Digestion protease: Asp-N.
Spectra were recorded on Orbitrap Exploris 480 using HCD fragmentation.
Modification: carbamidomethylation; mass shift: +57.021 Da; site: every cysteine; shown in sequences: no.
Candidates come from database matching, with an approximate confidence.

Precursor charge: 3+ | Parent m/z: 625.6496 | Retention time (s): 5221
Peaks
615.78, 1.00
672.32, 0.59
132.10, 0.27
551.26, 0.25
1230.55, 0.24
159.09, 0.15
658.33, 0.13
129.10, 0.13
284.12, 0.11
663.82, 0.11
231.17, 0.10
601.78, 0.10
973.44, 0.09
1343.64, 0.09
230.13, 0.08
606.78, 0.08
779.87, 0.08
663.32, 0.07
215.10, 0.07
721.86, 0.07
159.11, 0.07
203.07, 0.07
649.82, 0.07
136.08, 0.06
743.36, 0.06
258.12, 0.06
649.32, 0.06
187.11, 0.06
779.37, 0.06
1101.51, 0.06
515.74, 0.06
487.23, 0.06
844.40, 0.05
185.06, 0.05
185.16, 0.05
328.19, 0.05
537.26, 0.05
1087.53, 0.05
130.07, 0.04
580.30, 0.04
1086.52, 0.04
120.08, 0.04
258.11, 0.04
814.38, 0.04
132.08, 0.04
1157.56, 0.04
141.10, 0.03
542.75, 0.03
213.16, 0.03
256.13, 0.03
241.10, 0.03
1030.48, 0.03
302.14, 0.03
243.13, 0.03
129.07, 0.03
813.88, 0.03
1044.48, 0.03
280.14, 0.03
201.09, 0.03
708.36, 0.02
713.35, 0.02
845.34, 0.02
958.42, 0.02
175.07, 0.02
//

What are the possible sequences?
WAKGHYTEGAELVDSVL (confidence 99%)

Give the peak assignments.
132.10 y1 | 231.17 y2 | 258.12 b2 | 580.30 b5 | 743.36 b6 | 844.40 b7 | 973.44 b8 | 487.23 b8++ | 1030.48 b9 | 515.74 b9++ | 1101.51 b10 | 551.26 b10++ | 1230.55 b11 | 615.78 b11++ | 1343.64 b12 | 672.32 b12++ | 721.86 b13++ | 779.37 b14++ | 213.16 y2-H2O | 542.75 b10-NH3++ | 606.78 b11-H2O++ | 663.32 b12-H2O++ | 663.82 b12-NH3++ | 813.88 b15-H2O++ | 814.38 b15-NH3++ | 230.13 a2 | 129.07 GA internal | 159.11 SV-CO internal | 175.07 DS-CO internal | 185.06 DS-H2O internal | 187.11 SV internal | 201.09 AE internal | 203.07 DS internal | 215.10 VD internal | 243.13 EL internal | 258.11 EGA internal | 284.12 VDS-H2O internal | 302.14 VDS internal | 328.19 LVD internal | 136.08 imm(Y) | 159.09 imm(W) | 779.87 b14++ isotope